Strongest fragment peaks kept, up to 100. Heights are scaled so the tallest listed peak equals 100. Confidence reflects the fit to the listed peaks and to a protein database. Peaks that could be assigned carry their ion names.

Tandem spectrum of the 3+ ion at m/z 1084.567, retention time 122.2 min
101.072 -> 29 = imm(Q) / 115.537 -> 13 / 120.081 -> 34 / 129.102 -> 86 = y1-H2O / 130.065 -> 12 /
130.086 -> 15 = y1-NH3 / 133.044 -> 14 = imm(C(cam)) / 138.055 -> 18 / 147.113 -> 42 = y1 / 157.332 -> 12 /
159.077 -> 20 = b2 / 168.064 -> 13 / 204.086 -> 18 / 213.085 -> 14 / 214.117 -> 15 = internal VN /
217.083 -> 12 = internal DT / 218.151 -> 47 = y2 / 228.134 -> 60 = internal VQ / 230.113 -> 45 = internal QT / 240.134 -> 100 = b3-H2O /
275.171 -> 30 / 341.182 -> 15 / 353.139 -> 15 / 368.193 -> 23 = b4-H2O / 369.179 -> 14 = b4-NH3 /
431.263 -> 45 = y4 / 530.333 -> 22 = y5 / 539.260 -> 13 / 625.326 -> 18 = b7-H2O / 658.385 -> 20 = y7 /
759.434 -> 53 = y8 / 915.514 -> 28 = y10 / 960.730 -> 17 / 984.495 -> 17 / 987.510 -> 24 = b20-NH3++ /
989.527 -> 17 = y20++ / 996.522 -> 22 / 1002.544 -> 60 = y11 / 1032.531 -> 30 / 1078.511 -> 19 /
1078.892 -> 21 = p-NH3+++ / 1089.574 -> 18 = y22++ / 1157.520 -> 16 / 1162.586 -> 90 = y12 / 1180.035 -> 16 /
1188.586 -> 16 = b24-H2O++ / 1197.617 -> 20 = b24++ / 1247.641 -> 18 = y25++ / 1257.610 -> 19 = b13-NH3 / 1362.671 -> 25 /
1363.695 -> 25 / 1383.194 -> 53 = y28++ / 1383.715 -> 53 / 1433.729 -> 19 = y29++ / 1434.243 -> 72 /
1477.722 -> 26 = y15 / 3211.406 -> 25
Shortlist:
1. GTVQTGVDTSKTVLTGTKDTVC(cam)SGVTGAVNVAK (confidence 99%)
Matched intensity: 67% | Cleavages seen: 17 of 32 | Protein: Perilipin-4 (PLIN4, Q96Q06) | Protein's organism: Homo sapiens

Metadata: Species of origin: Homo sapiens. Recorded for this sample: material: breast tumour tissue (FFPE) spiked with super-SILAC mix. Proteins were cut into peptides with trypsin. Fragmented by HCD.